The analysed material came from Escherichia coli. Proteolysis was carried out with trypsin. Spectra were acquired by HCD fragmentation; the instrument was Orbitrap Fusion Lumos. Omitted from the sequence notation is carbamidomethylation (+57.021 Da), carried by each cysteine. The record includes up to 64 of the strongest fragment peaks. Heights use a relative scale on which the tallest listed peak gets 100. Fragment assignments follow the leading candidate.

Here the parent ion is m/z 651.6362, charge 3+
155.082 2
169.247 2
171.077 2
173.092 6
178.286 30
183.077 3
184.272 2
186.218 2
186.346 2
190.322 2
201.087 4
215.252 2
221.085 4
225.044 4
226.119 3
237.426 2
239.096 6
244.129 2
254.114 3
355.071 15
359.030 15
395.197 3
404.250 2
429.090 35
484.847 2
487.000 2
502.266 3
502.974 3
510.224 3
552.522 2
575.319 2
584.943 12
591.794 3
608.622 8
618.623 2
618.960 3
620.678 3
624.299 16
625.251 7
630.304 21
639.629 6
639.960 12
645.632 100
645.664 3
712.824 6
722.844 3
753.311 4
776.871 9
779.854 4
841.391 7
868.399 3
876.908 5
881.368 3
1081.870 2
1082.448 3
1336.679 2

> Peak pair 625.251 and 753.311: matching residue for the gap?
The match is glutamine (Q): gap 128.060, residue mass 128.059.

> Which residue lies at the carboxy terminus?
Lysine, symbol K.

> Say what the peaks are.
a2+: 173.092
b2-H2O+: 183.077
b2+: 201.087
a3+: 244.129
b3-H2O+: 254.114
y3+: 395.197
y4+: 510.224
y15+++: 584.943
b11-H2O++: 591.794
y16+++: 608.622
y5+: 625.251
prec-CH4SO+++: 630.304
prec-H2O+++: 645.632
y12++: 712.824
y6+: 753.311
y13++: 776.871
b14++: 779.854
y14++: 841.391
y15-NH3++: 868.399
y15++: 876.908
y7+: 881.368
y9+: 1082.448

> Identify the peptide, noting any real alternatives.
EAAEKDKVSNQQDDM(ox)TK
ID confidence: firm, 99%